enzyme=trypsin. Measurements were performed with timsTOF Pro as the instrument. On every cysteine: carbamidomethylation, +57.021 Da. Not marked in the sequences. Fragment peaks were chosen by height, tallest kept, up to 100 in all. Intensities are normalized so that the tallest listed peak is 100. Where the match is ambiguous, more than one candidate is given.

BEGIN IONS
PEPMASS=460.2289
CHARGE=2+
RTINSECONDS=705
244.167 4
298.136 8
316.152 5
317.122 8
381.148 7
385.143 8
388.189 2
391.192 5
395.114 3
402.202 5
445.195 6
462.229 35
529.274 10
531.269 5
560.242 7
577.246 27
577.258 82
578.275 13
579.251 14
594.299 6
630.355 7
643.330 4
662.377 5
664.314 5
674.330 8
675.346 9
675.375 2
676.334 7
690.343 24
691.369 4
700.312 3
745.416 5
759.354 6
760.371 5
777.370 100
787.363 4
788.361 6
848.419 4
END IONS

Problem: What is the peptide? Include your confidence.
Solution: AASLDAESR (confident, 99%)

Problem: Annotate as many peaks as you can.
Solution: 777.370 (y7), 577.258 (y5), 462.229 (y4), 690.343 (y6), 445.195 (y4-NH3), 759.354 (y7-H2O), 391.192 (y3), 316.152 (SLD internal), 848.419 (y8)

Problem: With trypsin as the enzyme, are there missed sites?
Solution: Missed cleavages: none.